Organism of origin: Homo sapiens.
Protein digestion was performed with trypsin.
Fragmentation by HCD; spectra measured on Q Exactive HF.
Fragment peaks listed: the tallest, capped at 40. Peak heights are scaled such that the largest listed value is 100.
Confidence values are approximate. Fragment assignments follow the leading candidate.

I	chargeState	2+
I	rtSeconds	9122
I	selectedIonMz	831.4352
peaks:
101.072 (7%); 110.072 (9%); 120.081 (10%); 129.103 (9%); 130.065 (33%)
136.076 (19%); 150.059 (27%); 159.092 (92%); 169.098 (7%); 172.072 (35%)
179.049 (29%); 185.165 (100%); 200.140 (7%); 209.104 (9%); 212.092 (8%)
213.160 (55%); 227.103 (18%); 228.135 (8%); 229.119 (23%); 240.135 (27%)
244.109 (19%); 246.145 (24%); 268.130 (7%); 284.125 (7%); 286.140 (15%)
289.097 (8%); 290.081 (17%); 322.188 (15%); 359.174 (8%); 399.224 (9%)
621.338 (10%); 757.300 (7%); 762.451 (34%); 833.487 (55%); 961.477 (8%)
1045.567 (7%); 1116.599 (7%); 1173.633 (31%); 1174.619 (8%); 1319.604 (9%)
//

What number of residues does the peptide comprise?
The peptide is 16 residues long.

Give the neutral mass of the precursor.
The m/z less the proton mass (1.00728), all multiplied by 2, is 1660.856 Da.

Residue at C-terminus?
Leucine or isoleucine (L/I)

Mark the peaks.
| m/z | ion |
|---|---|
| 110.072 | Imm-H |
| 159.092 | Imm-W |
| 169.098 | internal-AP |
| 172.072 | internal-GN |
| 185.165 | a2 |
| 209.104 | internal-HA |
| 213.160 | b2 |
| 228.135 | y2-H2O |
| 229.119 | y2-NH3 |
| 244.109 | internal-GW |
| 246.145 | y2 |
| 284.125 | internal-APD |
| 286.140 | y3-NH3 |
| 322.188 | internal-LHA |
| 399.224 | b4 |
| 762.451 | b7 |
| 833.487 | b8 |
| 1045.567 | b10 |
| 1116.599 | b11 |
| 1173.633 | b12 |

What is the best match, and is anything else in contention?
LVEGILHAPDAGWGNL (almost certain)

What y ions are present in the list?
y2.

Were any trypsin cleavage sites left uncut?
Count: 0.